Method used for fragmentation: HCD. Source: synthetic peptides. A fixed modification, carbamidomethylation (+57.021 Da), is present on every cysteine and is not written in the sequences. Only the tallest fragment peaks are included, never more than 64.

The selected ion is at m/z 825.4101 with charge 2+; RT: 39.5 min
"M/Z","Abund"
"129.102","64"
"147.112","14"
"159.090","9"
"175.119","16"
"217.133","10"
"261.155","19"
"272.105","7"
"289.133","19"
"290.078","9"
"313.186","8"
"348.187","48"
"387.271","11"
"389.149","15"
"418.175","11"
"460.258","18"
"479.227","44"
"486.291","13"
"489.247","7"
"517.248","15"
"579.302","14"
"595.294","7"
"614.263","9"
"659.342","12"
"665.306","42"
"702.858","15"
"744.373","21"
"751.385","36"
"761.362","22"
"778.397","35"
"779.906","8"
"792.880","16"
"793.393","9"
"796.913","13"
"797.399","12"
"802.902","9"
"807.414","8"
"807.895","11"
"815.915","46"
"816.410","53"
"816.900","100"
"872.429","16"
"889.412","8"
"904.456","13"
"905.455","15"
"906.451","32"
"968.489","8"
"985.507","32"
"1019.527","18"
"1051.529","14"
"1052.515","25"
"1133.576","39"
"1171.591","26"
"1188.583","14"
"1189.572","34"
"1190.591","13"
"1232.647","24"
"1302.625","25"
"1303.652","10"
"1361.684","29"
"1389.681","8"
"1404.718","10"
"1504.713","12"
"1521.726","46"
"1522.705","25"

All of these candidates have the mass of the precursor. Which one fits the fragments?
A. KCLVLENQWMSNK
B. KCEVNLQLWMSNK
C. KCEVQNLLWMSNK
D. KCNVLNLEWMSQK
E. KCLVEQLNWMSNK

Selected: B, KCEVNLQLWMSNK. Counting the matched b and y ions gives 13 for A, 22 for B, 19 for C, 6 for D and 13 for E.

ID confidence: 99%
Peak assignments: 816.900 is parent-NH3++; 129.102 is y1-H2O; 816.410 is parent-H2O++; 348.187 is y3; 1521.726 is y12; 479.227 is y4; 665.306 is y5; 1133.576 is y9; 778.397 is y6; 906.451 is y7; 985.507 is b8; 1361.684 is y11; 1171.591 is b9; 1302.625 is b10; 1232.647 is y10; 761.362 is y12++; 744.373 is b6; 289.133 is b2; 261.155 is y2; 1019.527 is y8; 872.429 is b7; 517.248 is b4; 389.149 is int. CEV; 147.112 is y1; 418.175 is b3; 614.263 is b5-NH3; 290.078 is int. CE; 159.090 is imm(W); 968.489 is b8-NH3; 1389.681 is b11; 889.412 is y7-NH3; 272.105 is b2-NH3; 489.247 is a4
Probable second peptide in the scan: FPSKHFSWEDIVR, 2+, precursor 824.42. Ions: 175.119 is y1; 387.271 is y3; 460.258 is b4; 904.456 is y7; 1188.583 is y9